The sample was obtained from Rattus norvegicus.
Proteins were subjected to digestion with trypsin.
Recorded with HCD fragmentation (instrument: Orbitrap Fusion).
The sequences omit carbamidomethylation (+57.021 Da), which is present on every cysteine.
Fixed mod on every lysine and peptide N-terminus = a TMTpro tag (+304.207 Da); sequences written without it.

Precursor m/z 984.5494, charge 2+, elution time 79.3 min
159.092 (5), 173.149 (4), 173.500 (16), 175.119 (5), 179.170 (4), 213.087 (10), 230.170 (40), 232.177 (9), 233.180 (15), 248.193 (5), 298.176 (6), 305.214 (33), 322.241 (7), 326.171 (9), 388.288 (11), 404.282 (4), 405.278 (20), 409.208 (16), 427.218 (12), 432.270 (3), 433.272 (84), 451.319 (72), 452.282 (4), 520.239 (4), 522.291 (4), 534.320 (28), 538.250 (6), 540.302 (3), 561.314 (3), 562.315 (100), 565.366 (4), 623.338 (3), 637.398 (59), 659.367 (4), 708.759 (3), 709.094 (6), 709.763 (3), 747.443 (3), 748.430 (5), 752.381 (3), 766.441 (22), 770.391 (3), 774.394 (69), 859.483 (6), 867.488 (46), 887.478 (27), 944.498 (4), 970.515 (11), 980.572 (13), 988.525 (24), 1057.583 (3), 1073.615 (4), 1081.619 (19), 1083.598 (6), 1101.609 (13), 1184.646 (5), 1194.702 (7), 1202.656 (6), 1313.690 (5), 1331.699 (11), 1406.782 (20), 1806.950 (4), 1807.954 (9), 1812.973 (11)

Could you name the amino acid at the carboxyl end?
Lysine (K)

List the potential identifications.
QEPDITITEWK
Estimated confidence: almost certain, 99%

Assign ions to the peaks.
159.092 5 imm W
173.149 4 none
173.500 16 none
175.119 5 none
179.170 4 none
213.087 10 int PD
230.170 40 none
232.177 9 none
233.180 15 none
248.193 5 none
298.176 6 none
305.214 33 cleaved tag
322.241 7 none
326.171 9 int PDI
388.288 11 none
404.282 4 none
405.278 20 a1
409.208 16 none
427.218 12 int PDIT
432.270 3 none
433.272 84 b1
451.319 72 y1
452.282 4 none
520.239 4 none
522.291 4 none
534.320 28 a2
538.250 6 none
540.302 3 int PDITI
561.314 3 none
562.315 100 b2
565.366 4 none
623.338 3 none
637.398 59 y2
659.367 4 b3
708.759 3 none
709.094 6 none
709.763 3 none
747.443 3 none
748.430 5 y3-H2O
752.381 3 none
766.441 22 y3
770.391 3 none
774.394 69 b4
859.483 6 a5
867.488 46 y4
887.478 27 b5
944.498 4 none
970.515 11 b6-H2O
980.572 13 y5
988.525 24 b6
1057.583 3 none
1073.615 4 a7
1081.619 19 y6
1083.598 6 b7-H2O
1101.609 13 b7
1184.646 5 b8-H2O
1194.702 7 y7
1202.656 6 b8
1313.690 5 b9-H2O
1331.699 11 b9
1406.782 20 y9
1806.950 4 none
1807.954 9 none
1812.973 11 none

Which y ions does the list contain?
y1, y2, y3, y4, y5, y6, y7 and y9.

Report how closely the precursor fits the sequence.
m/z (calc) = 984.5503; error = -0.9 ppm.